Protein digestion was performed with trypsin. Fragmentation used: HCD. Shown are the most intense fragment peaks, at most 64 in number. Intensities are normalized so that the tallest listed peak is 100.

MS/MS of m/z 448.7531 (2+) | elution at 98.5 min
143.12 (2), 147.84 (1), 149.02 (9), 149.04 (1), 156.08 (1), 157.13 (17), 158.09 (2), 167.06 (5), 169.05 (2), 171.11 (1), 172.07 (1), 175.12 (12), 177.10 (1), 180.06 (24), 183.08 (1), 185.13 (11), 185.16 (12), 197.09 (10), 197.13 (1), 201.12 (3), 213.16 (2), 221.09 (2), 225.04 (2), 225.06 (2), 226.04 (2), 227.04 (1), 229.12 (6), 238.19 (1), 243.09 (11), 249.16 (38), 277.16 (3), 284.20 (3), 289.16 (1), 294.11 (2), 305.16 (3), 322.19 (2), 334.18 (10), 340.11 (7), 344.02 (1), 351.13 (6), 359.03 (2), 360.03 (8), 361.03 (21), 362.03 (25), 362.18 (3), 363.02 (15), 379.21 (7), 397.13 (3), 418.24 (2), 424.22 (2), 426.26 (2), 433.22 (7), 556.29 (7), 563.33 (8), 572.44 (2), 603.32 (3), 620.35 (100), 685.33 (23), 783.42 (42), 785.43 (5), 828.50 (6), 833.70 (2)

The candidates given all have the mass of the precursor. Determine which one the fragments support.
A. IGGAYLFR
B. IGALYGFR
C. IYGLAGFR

Chosen: C (IYGLAGFR). Count of matched b and y ions: 4 for A, 5 for B and 8 for C.

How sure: 0.99
Explained peaks: y1 (175.12) | y2 (322.19) | y3 (379.21) | y5 (563.33) | y6 (620.35) | y7 (783.42) | b2 (277.16) | b3 (334.18) | y1-NH3 (158.09) | y2-NH3 (305.16) | y3-NH3 (362.18) | y4-NH3 (433.22) | y6-NH3 (603.32) | a2 (249.16) | int GL-CO (143.12) | int LA-CO (157.13) | int GL (171.11) | int LA (185.13) | int YG (221.09)